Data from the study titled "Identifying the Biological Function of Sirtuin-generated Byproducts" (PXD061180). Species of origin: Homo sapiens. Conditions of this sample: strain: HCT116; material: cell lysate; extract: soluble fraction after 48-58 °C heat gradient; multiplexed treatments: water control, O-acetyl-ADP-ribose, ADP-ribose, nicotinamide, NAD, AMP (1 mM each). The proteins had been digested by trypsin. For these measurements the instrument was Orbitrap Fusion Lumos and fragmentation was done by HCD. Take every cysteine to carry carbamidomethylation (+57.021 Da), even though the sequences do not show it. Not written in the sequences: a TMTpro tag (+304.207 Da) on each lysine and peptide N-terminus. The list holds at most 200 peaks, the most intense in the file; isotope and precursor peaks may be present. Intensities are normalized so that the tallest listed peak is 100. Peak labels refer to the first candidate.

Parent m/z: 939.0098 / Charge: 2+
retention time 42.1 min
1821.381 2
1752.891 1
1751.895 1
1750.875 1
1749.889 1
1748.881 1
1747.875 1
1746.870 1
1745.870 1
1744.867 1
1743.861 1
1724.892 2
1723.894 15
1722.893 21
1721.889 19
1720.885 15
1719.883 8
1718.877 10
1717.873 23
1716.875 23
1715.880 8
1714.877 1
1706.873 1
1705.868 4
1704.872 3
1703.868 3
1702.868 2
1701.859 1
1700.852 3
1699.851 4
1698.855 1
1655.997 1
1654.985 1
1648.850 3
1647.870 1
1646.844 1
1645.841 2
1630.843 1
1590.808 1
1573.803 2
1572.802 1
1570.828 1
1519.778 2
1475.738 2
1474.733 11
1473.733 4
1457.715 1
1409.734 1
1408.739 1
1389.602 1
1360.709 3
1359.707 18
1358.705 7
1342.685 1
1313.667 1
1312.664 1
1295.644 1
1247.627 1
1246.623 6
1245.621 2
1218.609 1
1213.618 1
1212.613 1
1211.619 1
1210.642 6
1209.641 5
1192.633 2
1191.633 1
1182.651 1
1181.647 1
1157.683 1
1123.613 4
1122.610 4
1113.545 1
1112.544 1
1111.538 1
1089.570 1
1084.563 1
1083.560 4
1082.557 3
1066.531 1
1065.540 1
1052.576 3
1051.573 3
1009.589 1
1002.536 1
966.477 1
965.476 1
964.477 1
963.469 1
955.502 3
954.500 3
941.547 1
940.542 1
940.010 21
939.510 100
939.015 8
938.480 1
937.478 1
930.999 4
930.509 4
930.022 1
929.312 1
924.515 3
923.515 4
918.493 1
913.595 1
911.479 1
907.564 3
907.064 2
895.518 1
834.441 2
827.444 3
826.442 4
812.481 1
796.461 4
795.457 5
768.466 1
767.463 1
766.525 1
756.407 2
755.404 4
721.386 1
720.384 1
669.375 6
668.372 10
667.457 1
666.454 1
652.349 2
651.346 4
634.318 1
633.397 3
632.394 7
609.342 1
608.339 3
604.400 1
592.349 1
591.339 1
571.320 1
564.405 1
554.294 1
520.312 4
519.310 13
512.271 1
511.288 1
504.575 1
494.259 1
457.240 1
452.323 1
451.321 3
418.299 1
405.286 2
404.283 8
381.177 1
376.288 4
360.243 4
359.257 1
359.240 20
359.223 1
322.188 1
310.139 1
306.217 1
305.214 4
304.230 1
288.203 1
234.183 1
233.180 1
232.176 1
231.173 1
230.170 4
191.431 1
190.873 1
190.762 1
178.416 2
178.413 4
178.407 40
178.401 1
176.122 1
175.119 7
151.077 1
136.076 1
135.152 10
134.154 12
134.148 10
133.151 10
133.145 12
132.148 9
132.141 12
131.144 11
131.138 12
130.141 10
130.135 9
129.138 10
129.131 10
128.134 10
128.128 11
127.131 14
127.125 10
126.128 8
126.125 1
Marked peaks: 126.125 (tag reporter) | 126.128 (tag reporter) | 127.125 (tag reporter) | 127.131 (tag reporter) | 128.128 (tag reporter) | 128.134 (tag reporter) | 129.131 (tag reporter) | 129.138 (tag reporter) | 130.135 (tag reporter) | 130.141 (tag reporter) | 131.138 (tag reporter) | 131.144 (tag reporter) | 132.141 (tag reporter) | 132.148 (tag reporter) | 133.145 (tag reporter) | 133.151 (tag reporter) | 134.148 (tag reporter) | 134.154 (tag reporter) | 135.152 (tag reporter) | 136.076 (imm Y) | 175.119 (y1) | 176.122 (y1 iso1) | 288.203 (y2) | 305.214 (intact tag) | 306.217 (intact tag iso1) | 310.139 (internal PPD) | 359.240 (y3) | 360.243 (y3 iso1) | 376.288 (a1) | 381.177 (internal PPDA) | 404.283 (b1) | 405.286 (b1 iso1) | 457.240 (y4-NH3) | 494.259 (internal PPDAL) | 519.310 (b2) | 520.312 (b2 iso1) | 554.294 (y5-NH3) | 571.320 (y5) | 604.400 (a3) | 632.394 (b3) | 633.397 (b3 iso1) | 651.346 (y6-NH3) | 652.349 (y6-NH3 iso1) | 668.372 (y6) | 669.375 (y6 iso1) | 755.404 (y7) | 756.407 (y7 iso1) | 767.463 (a4) | 768.466 (a4 iso1) | 795.457 (b4) | 796.461 (b4 iso1) | 826.442 (y8) | 827.444 (y8 iso1) | 895.518 (a5) | 923.515 (b5) | 924.515 (b5 iso1) | 954.500 (y9) | 955.502 (y9 iso1) | 1051.573 (b6) | 1052.576 (b6 iso1) | 1065.540 (y10-NH3) | 1082.557 (y10) | 1083.560 (y10 iso1) | 1084.563 (y10 iso2) | 1122.610 (b7) | 1123.613 (b7 iso1) | 1181.647 (a8) | 1182.651 (a8 iso1) | 1191.633 (b8-H2O) | 1209.641 (b8) | 1210.642 (b8 iso1) | 1245.621 (y11) | 1358.705 (y12) | 1473.733 (y13)
Call: VDLYQQASPPDALR
P(correct): 99%
Modifications: only the fixed ones
Formula: C77[13C]7H134N20[15N]2O26
Explained intensity: 44%
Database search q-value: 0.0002
Protein's organism: Homo sapiens
Stretches of unproven order: P10-D11